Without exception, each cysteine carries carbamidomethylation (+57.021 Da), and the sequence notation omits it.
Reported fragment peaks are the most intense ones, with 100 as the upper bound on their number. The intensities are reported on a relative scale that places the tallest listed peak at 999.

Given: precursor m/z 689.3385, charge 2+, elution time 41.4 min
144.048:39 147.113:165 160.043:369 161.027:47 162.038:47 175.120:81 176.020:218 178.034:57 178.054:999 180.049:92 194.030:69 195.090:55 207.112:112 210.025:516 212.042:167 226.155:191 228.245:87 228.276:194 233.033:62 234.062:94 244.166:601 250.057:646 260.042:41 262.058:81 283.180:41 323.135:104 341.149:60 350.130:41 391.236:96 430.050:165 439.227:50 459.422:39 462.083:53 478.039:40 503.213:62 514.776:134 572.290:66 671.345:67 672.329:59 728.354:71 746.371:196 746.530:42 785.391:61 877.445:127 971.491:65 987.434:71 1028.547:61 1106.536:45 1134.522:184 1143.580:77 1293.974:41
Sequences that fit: {"YADGPKPEEFPK": "99%"}
PTMs: none | Chemical formula: C64H92N14O20 | Share of listed intensity explained: 31% | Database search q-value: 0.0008 | Order not shown by the fragments: Y1-A2, G4-K6, P7-E9
Assigned peaks: y1 = 147.113 | y2 = 244.166 | y3 = 391.236 | y6 = 746.371 | y9 = 1028.547 | y9²⁺ = 514.776 | y10 = 1143.580 | y10²⁺ = 572.290 | b3 = 350.130 | b9 = 987.434 | b10 = 1134.522 | y2-H2O = 226.155 | y6-H2O = 728.354 | a2 = 207.112 | int. GPK = 283.180 | int. ADGP = 341.149 | int. PEEF = 503.213

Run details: Biological source: Temnothorax nylanderi. Haemolymph in ammonium bicarbonate, reduced (DTT), alkylated (iodoacetamide), LysC/trypsin digested, C18 StageTip; nanoLC 50 cm C18, 90 min gradient, Orbitrap Exploris 480 Top20 DDA with HCD. Cleavage enzyme: trypsin. Acquired with HCD fragmentation.